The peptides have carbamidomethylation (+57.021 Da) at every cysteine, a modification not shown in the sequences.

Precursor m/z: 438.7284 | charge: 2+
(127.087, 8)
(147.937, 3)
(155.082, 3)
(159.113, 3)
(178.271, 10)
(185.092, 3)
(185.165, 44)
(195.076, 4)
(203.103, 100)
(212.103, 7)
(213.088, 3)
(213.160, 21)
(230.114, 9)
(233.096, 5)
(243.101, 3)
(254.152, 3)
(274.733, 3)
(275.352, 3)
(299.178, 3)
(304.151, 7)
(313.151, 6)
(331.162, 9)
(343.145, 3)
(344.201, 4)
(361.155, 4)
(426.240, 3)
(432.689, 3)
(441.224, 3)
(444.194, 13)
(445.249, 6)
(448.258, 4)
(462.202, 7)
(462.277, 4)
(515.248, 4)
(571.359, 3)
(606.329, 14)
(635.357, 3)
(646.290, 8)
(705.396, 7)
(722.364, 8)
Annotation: y2 = 203.103 | a2 = 185.165 | b2 = 213.160 | int TQ = 230.114 | int TQT = 331.162 | y6-H2O = 646.290 | y3 = 304.151 | int MTQT = 462.202 | int TQ-H2O = 212.103 | int TQT-H2O = 313.151 | b4 = 445.249 | int MT = 233.096 | y5-H2O = 515.248 | int MTQ = 361.155 | b3 = 344.201 | int MTQ-H2O = 343.145 | y2-H2O = 185.092
Suggested sequence: IVMTQTPS
Match confidence: tentative, 50%
Not ruled out: LVMTQTPS, tentative, 50%
These differ only by I and L, which have the same mass.
Observed mass: 875.442 Da

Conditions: Taxonomy: Mus musculus. Recorded for this sample: strain: CM+ leukemia cells (Cbfb+/56M, Mx1-Cre+), mixed C57BL/6;129S background; material: leukemia cells, nuclear lysate; health: acute myeloid leukemia; treatment: entinostat; time: 24 h; extract: anti-RUNX1 immunoprecipitation. Protein digestion was performed with trypsin. These are HCD spectra acquired on Orbitrap Fusion Lumos.